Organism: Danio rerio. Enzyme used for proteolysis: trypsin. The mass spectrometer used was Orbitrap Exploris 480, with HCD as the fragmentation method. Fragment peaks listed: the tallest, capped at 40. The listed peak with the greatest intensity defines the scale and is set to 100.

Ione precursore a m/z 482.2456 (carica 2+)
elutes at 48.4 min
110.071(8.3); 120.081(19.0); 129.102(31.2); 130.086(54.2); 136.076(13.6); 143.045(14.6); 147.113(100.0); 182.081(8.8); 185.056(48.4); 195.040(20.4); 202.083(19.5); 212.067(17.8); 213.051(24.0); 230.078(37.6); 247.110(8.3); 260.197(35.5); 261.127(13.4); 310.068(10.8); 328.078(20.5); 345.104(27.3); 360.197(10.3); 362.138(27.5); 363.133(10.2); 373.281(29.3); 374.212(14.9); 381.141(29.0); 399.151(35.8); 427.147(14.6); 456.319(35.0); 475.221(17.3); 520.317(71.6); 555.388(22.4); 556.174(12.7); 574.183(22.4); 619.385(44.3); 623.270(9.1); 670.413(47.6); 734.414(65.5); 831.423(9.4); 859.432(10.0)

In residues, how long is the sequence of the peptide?
A total of 8 residues.

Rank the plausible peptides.
1) DNDVM[+15.9949]LIK, very high, 99%

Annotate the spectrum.
y1 +K (147.113) | y2 +I (260.197) | y3 +L (373.281) | y4 +M[+15.9949] (520.317) | y5 +V (619.385) | y6 +D (734.414) | b2 +DN (230.078) | b3 +D (345.104) | y1-H2O (129.102) | y1-NH3 (130.086) | y4-CH4SO (456.319) | y5-CH4SO (555.388) | y6-CH4SO (670.413) | y7-NH3 (831.423) | b2-H2O (212.067) | b2-NH3 (213.051) | b3-NH3 (328.078) | b4-NH3 (427.147) | b5-NH3 (574.183) | a2 (202.083) | internal-VM[+15.9949] (247.110) | internal-M[+15.9949]L (261.127) | internal-VM[+15.9949]L (360.197) | internal-DVM[+15.9949] (362.138) | internal-M[+15.9949]LI (374.212) | internal-DVM[+15.9949]L (475.221)

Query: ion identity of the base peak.
m/z 147.113 corresponds to y1, i.e. the last residue (K), charge 1+.